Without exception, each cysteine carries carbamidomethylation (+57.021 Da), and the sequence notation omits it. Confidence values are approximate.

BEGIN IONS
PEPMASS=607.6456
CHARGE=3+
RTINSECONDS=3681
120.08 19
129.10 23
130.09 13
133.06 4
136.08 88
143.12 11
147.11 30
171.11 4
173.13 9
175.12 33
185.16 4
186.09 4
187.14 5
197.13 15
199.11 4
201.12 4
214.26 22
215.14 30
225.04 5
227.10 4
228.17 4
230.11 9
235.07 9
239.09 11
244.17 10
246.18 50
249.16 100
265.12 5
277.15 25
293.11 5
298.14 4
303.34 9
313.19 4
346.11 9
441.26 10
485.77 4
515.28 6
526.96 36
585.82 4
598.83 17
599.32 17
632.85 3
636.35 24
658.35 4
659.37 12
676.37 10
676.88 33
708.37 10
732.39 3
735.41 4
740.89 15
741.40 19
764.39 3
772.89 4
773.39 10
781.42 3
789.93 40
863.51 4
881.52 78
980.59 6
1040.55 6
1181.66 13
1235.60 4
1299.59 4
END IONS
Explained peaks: 129.10 -> y1-H2O; 130.09 -> y1-NH3; 136.08 -> imm Y; 147.11 -> y1; 197.13 -> VP internal; 228.17 -> y2-H2O; 235.07 -> SM[+15.9949] internal; 246.18 -> y2; 249.16 -> a2; 265.12 -> YE-CO internal; 277.15 -> b2; 293.11 -> YE internal; 441.26 -> y8 2+; 515.28 -> y5; 636.35 -> PIRPGD internal; 676.37 -> y13-CH4SO 2+; 708.37 -> y13 2+; 740.89 -> y14-CH4SO 2+; 772.89 -> y14 2+; 863.51 -> y8-H2O; 881.52 -> y8; 980.59 -> y9; 1181.66 -> y11
Hits:
1. LYESM[+15.9949]SNVPIRPGDVK (very high, 99%)
Formula: C79H129N21O26S
Monoisotopic mass: 1819.9138 Da
Mass error: +0.6 ppm
Share of listed intensity explained: 55%

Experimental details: The protease used was trypsin. For these measurements the instrument was Q Exactive HF.